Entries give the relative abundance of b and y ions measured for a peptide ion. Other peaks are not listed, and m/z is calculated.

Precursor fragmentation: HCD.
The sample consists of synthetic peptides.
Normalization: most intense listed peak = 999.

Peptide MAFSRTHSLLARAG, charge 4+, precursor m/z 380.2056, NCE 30
> 147.076; 20 = y2
> 203.085; 30 = b2
> 244.153; 20 = y5++
> 300.695; 20 = y6++
> 303.178; 50 = y3
> 374.215; 679 = y4
> 412.741; 10 = y8++
> 416.200; 40 = b7++
> 439.246; 100 = y12+++
> 459.716; 60 = b8++
> 462.925; 160 = y13+++
> 463.264; 100 = y9++
> 487.299; 999 = y5
> 541.315; 30 = y10++
> 584.831; 539 = y11++
> 600.383; 270 = y6
> 658.365; 240 = y12++
> 687.415; 250 = y7
> 824.474; 20 = y8

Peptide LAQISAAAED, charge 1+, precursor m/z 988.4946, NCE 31
> 185.128; 130 = b2
> 263.087; 60 = y2
> 313.187; 999 = b3
> 334.124; 60 = y3
> 405.162; 40 = y4
> 426.271; 110 = b4
> 476.199; 20 = y5
> 513.303; 70 = b5
> 563.231; 50 = y6
> 584.340; 150 = b6
> 655.377; 170 = b7
> 676.315; 20 = y7
> 726.414; 90 = b8
> 855.457; 20 = b9

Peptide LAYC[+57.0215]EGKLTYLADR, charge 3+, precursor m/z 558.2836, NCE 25
> 175.119; 40 = y1
> 181.095; 10 = y3++
> 185.128; 230 = b2
> 237.637; 10 = y4++
> 290.146; 20 = y2
> 319.169; 40 = y5++
> 348.192; 30 = b3
> 361.183; 140 = y3
> 369.693; 10 = y6++
> 468.236; 20 = b8++
> 474.267; 150 = y4
> 508.222; 20 = b4
> 518.760; 30 = b9++
> 518.793; 50 = y9++
> 583.314; 110 = y10++
> 600.292; 20 = b10++
> 637.265; 20 = b5
> 637.330; 170 = y5
> 663.330; 380 = y11++
> 738.378; 90 = y6
> 744.861; 999 = y12++
> 780.380; 480 = y13++
> 822.381; 40 = b7
> 851.462; 50 = y7
> 935.466; 20 = b8
> 1036.513; 20 = b9
> 1165.621; 10 = y10
> 1199.577; 20 = b10

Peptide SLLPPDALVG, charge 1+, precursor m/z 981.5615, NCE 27
> 314.207; 10 = b3
> 411.260; 20 = b4
> 571.309; 10 = y6
> 668.361; 999 = y7
> 694.377; 90 = b7
> 781.445; 50 = y8
> 807.461; 110 = b8
> 906.529; 90 = b9

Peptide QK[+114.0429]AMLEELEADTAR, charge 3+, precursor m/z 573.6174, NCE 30
> 175.119; 130 = y1
> 246.156; 50 = y2
> 347.204; 290 = y3
> 388.201; 40 = y7++
> 408.208; 60 = b6++
> 442.241; 30 = b3
> 462.231; 380 = y4
> 472.729; 80 = b7++
> 533.268; 909 = y5
> 662.310; 999 = y6
> 686.365; 90 = b5
> 775.394; 290 = y7
> 815.408; 140 = b6
> 904.437; 130 = y8
> 944.451; 370 = b7
> 1057.535; 30 = b8

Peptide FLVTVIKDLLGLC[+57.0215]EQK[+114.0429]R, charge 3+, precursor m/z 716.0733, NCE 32
> 175.119; 240 = y1
> 261.160; 989 = b2
> 360.228; 100 = b3
> 417.257; 140 = y2
> 417.698; 210 = y5++
> 461.276; 80 = b4
> 474.240; 90 = y6++
> 502.751; 90 = y7++
> 545.315; 240 = y3
> 559.293; 50 = y8++
> 560.344; 50 = b5
> 674.358; 410 = y4
> 737.396; 300 = y11++
> 793.938; 370 = y12++
> 834.389; 879 = y5
> 843.472; 270 = y13++
> 865.482; 70 = b15++
> 893.996; 839 = y14++
> 916.550; 170 = b8
> 943.530; 869 = y15++
> 947.473; 190 = y6
> 1000.072; 90 = y16++
> 1004.494; 999 = y7
> 1029.634; 180 = b9
> 1117.578; 260 = y8
> 1199.740; 130 = b11
> 1230.662; 150 = y9
> 1345.689; 240 = y10
> 1473.784; 80 = y11

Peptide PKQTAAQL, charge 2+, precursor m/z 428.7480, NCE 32
> 132.102; 964 = y1
> 226.155; 604 = b2
> 228.134; 46 = b4++
> 260.160; 163 = y2
> 263.653; 163 = b5++
> 299.171; 163 = b6++
> 331.198; 46 = y3
> 354.214; 383 = b3
> 363.201; 116 = b7++
> 380.222; 81 = y7++
> 455.261; 221 = b4
> 526.298; 697 = b5
> 597.336; 999 = b6
> 725.394; 488 = b7
> 759.436; 105 = y7

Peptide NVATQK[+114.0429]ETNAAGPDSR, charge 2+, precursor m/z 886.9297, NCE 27
> 214.119; 450 = b2
> 262.151; 440 = y2
> 285.156; 310 = b3
> 386.203; 150 = b4
> 474.231; 330 = y4
> 531.252; 999 = y5
> 602.289; 500 = y6
> 630.302; 100 = y11++
> 673.326; 360 = y7
> 694.332; 210 = y12++
> 744.856; 460 = y13++
> 756.400; 160 = b6
> 780.374; 999 = y14++
> 787.369; 280 = y8
> 829.908; 490 = y15++
> 885.442; 200 = b7
> 888.417; 669 = y9
> 1017.460; 779 = y10
> 1100.533; 100 = b9
> 1171.570; 130 = b10
> 1242.607; 320 = b11
> 1259.597; 709 = y11
> 1387.656; 260 = y12
> 1488.704; 300 = y13
> 1511.708; 130 = b14
> 1559.741; 200 = y14

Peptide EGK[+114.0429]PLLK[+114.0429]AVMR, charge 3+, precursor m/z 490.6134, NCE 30
> 175.119; 220 = y1
> 187.071; 30 = b2
> 306.159; 110 = y2
> 359.705; 190 = y5++
> 405.228; 270 = y3
> 416.247; 160 = y6++
> 429.209; 110 = b3
> 476.265; 999 = y4
> 521.315; 230 = y8++
> 639.346; 50 = b5
> 718.403; 370 = y5
> 752.430; 70 = b6
> 831.487; 120 = y6
> 944.571; 40 = y7
> 1041.624; 50 = y8